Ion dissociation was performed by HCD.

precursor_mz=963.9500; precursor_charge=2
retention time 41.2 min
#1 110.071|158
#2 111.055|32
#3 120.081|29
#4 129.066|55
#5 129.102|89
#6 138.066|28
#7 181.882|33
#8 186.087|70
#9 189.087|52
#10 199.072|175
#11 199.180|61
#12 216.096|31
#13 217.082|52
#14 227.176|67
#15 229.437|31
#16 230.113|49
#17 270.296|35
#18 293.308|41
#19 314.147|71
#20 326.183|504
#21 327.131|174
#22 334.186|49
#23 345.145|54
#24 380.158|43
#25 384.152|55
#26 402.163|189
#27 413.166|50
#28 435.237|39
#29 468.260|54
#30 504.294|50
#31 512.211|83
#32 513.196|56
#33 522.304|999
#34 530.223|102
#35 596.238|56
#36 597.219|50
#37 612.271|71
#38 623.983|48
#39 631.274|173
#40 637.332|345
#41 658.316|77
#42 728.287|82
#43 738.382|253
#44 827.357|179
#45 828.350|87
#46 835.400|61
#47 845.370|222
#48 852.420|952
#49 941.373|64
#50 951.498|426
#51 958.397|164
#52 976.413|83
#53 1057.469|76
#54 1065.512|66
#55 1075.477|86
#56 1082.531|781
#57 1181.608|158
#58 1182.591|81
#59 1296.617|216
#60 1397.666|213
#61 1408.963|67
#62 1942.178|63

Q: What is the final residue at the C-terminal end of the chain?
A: L/I, leucine or isoleucine.

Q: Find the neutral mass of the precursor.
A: Neutral mass: 1925.885 Da; formula: (m/z − 1.00728) × 2.

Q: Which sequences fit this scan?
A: DTQGQTDVMVNTDPVHGL [0.99]

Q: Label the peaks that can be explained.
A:
mz,ion
326.183,y(3)
522.304,y(5)
637.332,y(6)
738.382,y(7)
852.420,y(8)
951.498,y(9)
1082.531,y(10)
1181.608,y(11)
1296.617,y(12)
1397.666,y(13)
217.082,b(2)
345.145,b(3)
402.163,b(4)
530.223,b(5)
631.274,b(6)
845.370,b(8)
976.413,b(9)
1075.477,b(10)
835.400,y(8)-NH3
1065.512,y(10)-NH3
199.072,b(2)-H2O
327.131,b(3)-H2O
384.152,b(4)-H2O
512.211,b(5)-H2O
513.196,b(5)-NH3
728.287,b(7)-H2O
827.357,b(8)-H2O
828.350,b(8)-NH3
958.397,b(9)-H2O
1057.469,b(10)-H2O
189.087,a(2)
186.087,int QG
230.113,int TQ
314.147,int QGQ
334.186,int PVH
110.071,imm(H)

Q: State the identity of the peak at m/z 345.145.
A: The ion at m/z 345.145 is b(3), corresponding to the first 3 residues (DTQ), charge 1+.

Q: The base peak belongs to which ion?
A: mz=522.304; ion=y(5); description=the last 5 residues (PVHGL), charge 1+